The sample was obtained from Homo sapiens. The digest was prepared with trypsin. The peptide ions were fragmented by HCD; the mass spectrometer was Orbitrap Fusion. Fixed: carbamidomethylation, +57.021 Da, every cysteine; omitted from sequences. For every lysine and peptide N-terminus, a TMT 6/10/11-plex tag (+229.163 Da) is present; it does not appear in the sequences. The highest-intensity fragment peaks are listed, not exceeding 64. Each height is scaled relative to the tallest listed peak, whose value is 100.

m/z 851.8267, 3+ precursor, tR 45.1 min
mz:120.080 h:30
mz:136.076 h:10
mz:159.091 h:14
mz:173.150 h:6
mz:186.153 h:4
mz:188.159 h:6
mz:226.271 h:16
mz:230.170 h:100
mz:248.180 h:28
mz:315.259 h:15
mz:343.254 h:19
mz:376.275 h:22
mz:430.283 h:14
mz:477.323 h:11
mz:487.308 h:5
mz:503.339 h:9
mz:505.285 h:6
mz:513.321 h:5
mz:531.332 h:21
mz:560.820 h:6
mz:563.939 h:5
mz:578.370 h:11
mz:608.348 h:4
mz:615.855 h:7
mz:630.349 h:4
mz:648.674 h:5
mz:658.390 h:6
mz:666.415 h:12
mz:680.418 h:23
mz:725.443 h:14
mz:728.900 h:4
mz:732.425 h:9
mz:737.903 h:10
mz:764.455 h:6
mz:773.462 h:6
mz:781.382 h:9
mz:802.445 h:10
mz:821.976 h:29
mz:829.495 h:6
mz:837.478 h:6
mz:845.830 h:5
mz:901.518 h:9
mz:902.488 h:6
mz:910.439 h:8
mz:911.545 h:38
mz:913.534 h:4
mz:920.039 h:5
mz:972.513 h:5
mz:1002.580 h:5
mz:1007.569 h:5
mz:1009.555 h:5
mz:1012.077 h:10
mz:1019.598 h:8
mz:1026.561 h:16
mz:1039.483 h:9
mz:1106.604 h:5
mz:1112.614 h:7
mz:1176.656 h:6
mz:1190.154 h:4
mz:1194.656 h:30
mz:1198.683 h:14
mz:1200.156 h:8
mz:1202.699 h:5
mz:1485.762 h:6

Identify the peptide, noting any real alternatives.
LSTPSSVTKPAN[Deamidated]SVFTTK
Confidence in the match: very strong

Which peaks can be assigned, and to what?
230.170 = cleaved tag; 911.545 = y6; 1194.656 = y9; 120.080 = F immonium; 821.976 = b12++; 680.418 = b9++; 376.275 = y1; 531.332 = b3; 343.254 = b1; 1026.561 = y7; 315.259 = a1; 725.443 = y4; 430.283 = b2; 477.323 = y2; 578.370 = y3; 1012.077 = y15++; 802.445 = b6; 901.518 = b7; 503.339 = a3; 829.495 = internal-PSSVTK; 764.455 = b11++; 1176.656 = y9-H2O; 1009.555 = y7-NH3; 920.039 = y13++; 1002.580 = b8; 513.321 = b3-H2O; 845.830 = precursor-H2O+++

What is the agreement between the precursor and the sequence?
We calculate m/z 851.8296, so the error is -3.4 ppm.

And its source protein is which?
Zinc finger CCCH-type antiviral protein 1 (ZC3HAV1, Q7Z2W4), residues 589 to 606.